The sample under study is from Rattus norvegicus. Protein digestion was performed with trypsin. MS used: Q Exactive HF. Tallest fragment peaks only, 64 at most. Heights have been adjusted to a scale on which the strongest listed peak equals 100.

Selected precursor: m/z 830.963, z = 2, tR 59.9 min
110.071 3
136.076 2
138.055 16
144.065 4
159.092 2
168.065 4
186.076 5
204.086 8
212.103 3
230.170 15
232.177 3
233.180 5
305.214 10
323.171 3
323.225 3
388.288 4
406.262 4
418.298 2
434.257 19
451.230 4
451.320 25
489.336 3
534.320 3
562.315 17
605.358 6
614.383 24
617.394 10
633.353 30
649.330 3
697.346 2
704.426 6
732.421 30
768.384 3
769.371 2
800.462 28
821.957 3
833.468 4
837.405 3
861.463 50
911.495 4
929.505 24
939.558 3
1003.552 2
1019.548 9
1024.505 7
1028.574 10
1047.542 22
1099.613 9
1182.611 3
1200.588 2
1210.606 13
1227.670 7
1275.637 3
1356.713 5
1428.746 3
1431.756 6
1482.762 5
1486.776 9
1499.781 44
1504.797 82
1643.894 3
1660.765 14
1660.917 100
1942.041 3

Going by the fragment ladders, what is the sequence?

The precursor's neutral mass is 1659.911 Da, given m/z 830.963 and charge 2+.

y series (read from the C-terminus; start 19.018, water plus a proton):
y1 451.320: +432.302 = K(+304.21)
y2 614.383: +163.063 = Y
y3 800.462: +186.079 = W
y4 929.505: +129.043 = E
y5 1028.574: +99.069 = V
y6 1099.613: +71.039 = A
y7 1227.670: +128.057 = Q
MH+ exceeds the last y ion by 433.25, corresponding to E with the terminal +304.21

The b-ion series, read from the N-terminus, with a start of 1.007 (one proton):
b1 434.257: +433.250 = E with the terminal +304.21
b2 562.315: +128.058 = Q
b3 633.353: +71.038 = A
b4 732.421: +99.068 = V
b5 861.463: +129.042 = E
b6 1047.542: +186.079 = W
b7 1210.606: +163.064 = Y
Last b ion to MH+ minus water: 432.30 = K(+304.21)

The matched sequence, [TMTpro]-EQAVEWYK[TMTpro], has a theoretical mass of 1659.912 Da.

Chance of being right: 99%
Annotation: 1660.917 p; 861.463 b5; 732.421 b4; 633.353 b3; 800.462 y3; 451.320 y1; 929.505 y4; 614.383 y2; 1047.542 b6; 434.257 b1; 562.315 b2; 1210.606 b7; 305.214 cleaved tag; 1028.574 y5; 1099.613 y6; 1019.548 a6; 1227.670 y7; 704.426 a4; 605.358 a3; 833.468 a5; 406.262 a1; 911.495 y4-H2O; 1182.611 a7; 534.320 a2; 821.957 p-H2O^2; 159.092 imm. W; 136.076 imm. Y